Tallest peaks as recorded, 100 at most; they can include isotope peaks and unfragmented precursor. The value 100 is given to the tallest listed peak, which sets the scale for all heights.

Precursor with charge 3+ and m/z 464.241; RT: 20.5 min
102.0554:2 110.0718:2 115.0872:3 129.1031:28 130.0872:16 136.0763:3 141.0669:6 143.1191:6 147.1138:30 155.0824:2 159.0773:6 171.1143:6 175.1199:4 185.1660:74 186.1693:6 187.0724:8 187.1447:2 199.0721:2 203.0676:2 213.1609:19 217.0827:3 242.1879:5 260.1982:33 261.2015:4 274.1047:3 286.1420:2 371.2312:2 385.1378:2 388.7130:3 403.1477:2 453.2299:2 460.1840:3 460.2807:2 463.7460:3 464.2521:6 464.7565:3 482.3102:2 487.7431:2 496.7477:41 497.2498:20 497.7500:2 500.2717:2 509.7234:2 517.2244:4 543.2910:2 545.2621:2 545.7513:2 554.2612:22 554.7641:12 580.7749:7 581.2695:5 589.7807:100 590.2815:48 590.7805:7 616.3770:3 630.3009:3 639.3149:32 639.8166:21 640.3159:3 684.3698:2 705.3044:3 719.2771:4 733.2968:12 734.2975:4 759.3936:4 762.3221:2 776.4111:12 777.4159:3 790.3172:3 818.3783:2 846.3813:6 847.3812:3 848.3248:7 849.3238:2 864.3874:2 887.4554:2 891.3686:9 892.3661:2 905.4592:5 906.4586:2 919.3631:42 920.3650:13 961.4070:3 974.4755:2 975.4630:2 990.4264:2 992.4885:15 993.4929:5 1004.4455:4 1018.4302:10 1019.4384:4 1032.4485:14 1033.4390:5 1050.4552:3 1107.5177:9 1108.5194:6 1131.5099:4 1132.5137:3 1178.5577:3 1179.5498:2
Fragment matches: 102.0554: immonium E; 129.1031: y_1-H2O; 130.0872: y_1-NH3; 143.1191: int(VA-CO); 147.1138: y_1; 159.0773: int(AD-CO); 171.1143: int(VA); 185.1660: a_2; 186.1693: a_2 13C; 187.0724: int(AD); 199.0721: int(SE-H2O); 203.0676: int(DS); 213.1609: b_2; 217.0827: int(SE); 242.1879: y_2-H2O; 260.1982: y_2; 261.2015: y_2 13C; 274.1047: int(ADS); 286.1420: int(VAD); 371.2312: y_3-H2O; 388.7130: y_6²⁺; 403.1477: int(ADSE); 453.2299: y_7²⁺; 460.2807: y_4; 487.7431: y_8-H2O²⁺; 496.7477: y_8²⁺; 497.2498: y_8²⁺ 13C; 497.7500: y_8²⁺ 13C2; 517.2244: int(EC[Carbamidomethyl]RA); 545.2621: y_9-H2O²⁺; 545.7513: y_9-NH3²⁺; 554.2612: y_9²⁺; 554.7641: y_9²⁺ 13C; 580.7749: y_10-H2O²⁺; 581.2695: y_10-NH3²⁺; 589.7807: y_10²⁺; 590.2815: y_10²⁺ 13C; 590.7805: y_10²⁺ 13C2; 616.3770: y_5; 639.3149: y_11²⁺; 639.8166: y_11²⁺ 13C; 640.3159: y_11²⁺ 13C2; 759.3936: y_6-NH3; 776.4111: y_6; 777.4159: y_6 13C; 905.4592: y_7; 906.4586: y_7 13C; 974.4755: y_8-H2O; 975.4630: y_8-NH3; 992.4885: y_8; 993.4929: y_8 13C; 1107.5177: y_9; 1108.5194: y_9 13C; 1131.5099: b_10; 1132.5137: b_10 13C; 1178.5577: y_10; 1179.5498: y_10 13C
Match: IVADSEC[Carbamidomethyl]RAELK
Est. probability: 0.99
Runners-up: none
Mods: carbamidomethylation on C7 | Chemical formula: C57H99N17O21S | Calculated monoisotopic mass: 1389.6922 Da | Share of listed intensity explained: 76% | Bond coverage: 10 of 11 | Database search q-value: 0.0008 | Order not fixed by the main ion series: A9-E10

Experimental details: Conditions of this sample: run type: standard; material: synthetic tryptic peptide pool. Tandem mass spectra were obtained on Orbitrap Fusion ETD by means of HCD fragmentation. Sample: chemically synthesised peptides.